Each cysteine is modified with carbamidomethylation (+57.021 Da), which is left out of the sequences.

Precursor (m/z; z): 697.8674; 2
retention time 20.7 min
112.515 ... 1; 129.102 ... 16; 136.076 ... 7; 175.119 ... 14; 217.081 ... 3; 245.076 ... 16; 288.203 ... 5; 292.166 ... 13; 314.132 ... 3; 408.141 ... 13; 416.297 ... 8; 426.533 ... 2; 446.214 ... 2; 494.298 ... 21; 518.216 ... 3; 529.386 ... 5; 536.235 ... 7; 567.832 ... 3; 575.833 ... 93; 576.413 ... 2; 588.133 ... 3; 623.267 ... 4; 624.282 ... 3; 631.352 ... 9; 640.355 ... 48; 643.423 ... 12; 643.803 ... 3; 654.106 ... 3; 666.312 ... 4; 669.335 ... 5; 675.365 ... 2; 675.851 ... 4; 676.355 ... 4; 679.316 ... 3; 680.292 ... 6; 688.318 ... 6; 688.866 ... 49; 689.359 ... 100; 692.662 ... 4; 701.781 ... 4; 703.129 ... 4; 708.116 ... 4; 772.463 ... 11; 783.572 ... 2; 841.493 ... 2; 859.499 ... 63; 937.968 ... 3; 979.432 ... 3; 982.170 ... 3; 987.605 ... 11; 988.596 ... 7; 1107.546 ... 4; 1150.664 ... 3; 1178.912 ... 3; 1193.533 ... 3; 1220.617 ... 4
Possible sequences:
1. DEYKSENIKLR, probability 99%
Elemental formula: C60H99N17O21; Precursor error: +0.1 ppm; Intensity explained: 83%; Neutral mass: 1393.720 Da; Order not fixed by the main ion series: none
Ion assignments: imm(Y) = 136.076, y1 = 175.119, a2 = 217.081, b2 = 245.076, y2 = 288.203, int. YK = 292.166, b3 = 408.141, y3 = 416.297, y8^2+ = 494.298, b4-18 = 518.216, y4 = 529.386, b4 = 536.235, y9^2+ = 575.833, b5 = 623.267, y10-18^2+ = 631.352, y10^2+ = 640.355, y5 = 643.423, p-18^2+ = 688.866, p-17^2+ = 689.359, y6 = 772.463, y7-18 = 841.493, y7 = 859.499, b8 = 979.432, y8 = 987.605, b9 = 1107.546, y9 = 1150.664, b10 = 1220.617

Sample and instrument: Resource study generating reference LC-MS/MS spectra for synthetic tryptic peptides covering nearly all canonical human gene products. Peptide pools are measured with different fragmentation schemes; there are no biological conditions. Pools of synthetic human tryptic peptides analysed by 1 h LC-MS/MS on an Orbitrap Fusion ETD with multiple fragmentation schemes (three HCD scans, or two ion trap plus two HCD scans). Sample conditions: run type: standard. These are HCD spectra. The sample consists of synthetic peptides.